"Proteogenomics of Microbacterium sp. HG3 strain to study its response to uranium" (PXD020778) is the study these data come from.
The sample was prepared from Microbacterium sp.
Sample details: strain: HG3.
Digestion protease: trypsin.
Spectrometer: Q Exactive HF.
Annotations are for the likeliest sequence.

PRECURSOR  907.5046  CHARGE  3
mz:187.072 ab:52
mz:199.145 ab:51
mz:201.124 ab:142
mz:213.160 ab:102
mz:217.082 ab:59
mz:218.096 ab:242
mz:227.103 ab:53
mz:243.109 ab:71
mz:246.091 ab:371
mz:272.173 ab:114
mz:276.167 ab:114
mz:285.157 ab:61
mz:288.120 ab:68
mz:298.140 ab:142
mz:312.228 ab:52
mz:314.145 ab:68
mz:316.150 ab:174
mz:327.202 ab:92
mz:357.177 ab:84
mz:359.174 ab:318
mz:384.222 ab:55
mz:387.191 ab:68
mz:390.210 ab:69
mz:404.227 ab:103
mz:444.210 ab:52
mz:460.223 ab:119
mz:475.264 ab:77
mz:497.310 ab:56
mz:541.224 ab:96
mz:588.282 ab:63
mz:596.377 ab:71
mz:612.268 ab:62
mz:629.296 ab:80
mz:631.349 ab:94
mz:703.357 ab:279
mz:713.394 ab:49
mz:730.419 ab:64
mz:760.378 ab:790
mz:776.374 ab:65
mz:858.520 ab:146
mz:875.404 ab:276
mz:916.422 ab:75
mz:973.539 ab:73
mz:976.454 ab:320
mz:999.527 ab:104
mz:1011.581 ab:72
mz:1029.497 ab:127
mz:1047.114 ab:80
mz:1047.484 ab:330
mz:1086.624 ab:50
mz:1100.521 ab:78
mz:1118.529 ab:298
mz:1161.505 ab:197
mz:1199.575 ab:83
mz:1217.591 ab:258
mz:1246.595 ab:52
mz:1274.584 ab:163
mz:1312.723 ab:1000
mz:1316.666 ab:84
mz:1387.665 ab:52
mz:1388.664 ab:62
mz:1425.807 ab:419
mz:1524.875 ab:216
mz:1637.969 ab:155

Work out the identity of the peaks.
390.210 y(4), 631.349 y(6), 730.419 y(7), 858.520 y(8), 973.539 y(9), 1086.624 y(10), 1312.723 y(12), 1425.807 y(13), 713.394 y(13)^2, 1524.875 y(14), 1637.969 y(15), 201.124 b(2), 316.150 b(3), 387.191 b(4), 444.210 b(5), 629.296 b(7), 298.140 b(3)-H2O, 541.224 b(6)-NH3, 612.268 b(7)-NH3, 243.109 int. AGN, 285.157 int. GLN, 288.120 int. TDA, 312.228 int. VLV, 314.145 int. AGNA, 327.202 int. LNV, 384.222 int. GLNV

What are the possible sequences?
* VTDAGNAAGLNVLVLPELDKVLQGASR [99%]

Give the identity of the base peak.
The ion observed at m/z 1312.723 is y(12). It represents the last 12 residues (PELDKVLQGASR), charge 1+.

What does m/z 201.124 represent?
The peak at m/z 201.124 is b(2): the first 2 residues (VT), charge 1+.

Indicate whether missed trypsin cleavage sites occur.
The number of missed sites is 1: after K20.